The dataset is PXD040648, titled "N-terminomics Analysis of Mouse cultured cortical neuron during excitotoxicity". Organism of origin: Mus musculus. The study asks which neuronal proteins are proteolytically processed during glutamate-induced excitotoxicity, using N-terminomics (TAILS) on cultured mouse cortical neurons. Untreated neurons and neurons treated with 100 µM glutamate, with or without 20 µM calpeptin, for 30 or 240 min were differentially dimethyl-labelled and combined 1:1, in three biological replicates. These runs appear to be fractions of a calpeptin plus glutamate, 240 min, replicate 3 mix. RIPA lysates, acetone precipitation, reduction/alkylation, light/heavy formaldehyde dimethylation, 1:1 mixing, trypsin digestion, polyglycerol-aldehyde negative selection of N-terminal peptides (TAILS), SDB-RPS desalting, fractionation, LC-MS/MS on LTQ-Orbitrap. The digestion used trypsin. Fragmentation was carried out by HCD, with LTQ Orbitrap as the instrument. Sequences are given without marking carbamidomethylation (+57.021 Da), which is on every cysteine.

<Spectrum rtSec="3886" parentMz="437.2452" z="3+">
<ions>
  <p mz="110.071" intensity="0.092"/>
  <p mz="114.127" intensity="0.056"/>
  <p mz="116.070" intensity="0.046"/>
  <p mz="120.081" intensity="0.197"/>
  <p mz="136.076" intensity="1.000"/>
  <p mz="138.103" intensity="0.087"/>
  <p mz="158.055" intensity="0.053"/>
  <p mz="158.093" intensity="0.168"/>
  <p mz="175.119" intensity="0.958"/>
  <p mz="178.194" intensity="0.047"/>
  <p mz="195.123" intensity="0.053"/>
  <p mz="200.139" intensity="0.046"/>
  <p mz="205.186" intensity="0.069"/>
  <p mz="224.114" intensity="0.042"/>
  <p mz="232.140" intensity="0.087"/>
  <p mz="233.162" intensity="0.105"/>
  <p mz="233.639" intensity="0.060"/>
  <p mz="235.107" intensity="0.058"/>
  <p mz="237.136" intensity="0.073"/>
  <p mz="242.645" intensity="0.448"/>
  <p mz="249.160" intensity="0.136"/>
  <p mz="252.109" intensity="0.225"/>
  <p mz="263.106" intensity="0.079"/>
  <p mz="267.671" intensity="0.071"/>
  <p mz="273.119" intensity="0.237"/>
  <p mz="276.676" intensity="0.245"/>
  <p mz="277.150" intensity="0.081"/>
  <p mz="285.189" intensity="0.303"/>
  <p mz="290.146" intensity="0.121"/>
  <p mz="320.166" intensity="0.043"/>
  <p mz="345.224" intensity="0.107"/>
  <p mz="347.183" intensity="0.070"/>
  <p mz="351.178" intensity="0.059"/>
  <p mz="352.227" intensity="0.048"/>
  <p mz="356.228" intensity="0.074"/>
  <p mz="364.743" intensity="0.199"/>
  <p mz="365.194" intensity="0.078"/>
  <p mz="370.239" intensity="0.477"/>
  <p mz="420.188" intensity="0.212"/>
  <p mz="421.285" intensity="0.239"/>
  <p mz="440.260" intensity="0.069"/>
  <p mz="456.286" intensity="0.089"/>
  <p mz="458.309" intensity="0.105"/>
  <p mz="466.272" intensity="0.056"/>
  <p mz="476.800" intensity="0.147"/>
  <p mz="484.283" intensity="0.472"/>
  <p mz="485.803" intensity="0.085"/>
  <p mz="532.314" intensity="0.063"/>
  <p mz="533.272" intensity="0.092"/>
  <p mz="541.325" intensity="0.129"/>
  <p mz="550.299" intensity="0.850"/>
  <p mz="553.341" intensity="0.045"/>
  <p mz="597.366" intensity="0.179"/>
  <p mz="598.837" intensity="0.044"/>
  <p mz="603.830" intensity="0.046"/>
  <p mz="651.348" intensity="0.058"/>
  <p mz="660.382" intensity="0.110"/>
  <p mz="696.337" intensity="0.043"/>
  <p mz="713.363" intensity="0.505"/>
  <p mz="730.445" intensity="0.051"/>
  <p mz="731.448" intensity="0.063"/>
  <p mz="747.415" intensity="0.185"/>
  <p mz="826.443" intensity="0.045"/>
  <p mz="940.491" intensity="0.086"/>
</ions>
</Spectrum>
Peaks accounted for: 110.071 is immonium H | 120.081 is immonium F | 136.076 is immonium Y | 158.093 is y1-NH3 | 175.119 is y1 | 205.186 is a2 | 224.114 is HN-CO internal | 233.639 is b4-H2O++ | 237.136 is VH internal | 242.645 is b4++ | 252.109 is HN internal | 273.119 is y2-NH3 | 290.146 is y2 | 351.178 is VHN internal | 352.227 is b3-H2O | 365.194 is HNL internal | 370.239 is b3 | 420.188 is y3-NH3 | 456.286 is a4 | 466.272 is b4-H2O | 484.283 is b4 | 533.272 is y4-NH3 | 550.299 is y4 | 597.366 is b5 | 696.337 is y5-NH3 | 713.363 is y5 | 826.443 is y6 | 940.491 is y7
Best hit: [Dimethyl:2H(4)]-TVHNLYLFDR (probable, 90%)
Chemical formula: C61H88[2H]4N16O16; Calculated mass: 1308.7128 Da; Precursor error: +0.7 ppm; Matched intensity: 67%; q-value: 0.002; Protein match: Trafficking protein particle complex subunit 1 (Trappc1, Q5NCF2); Order not shown by the fragments: T1-H3, L7-F8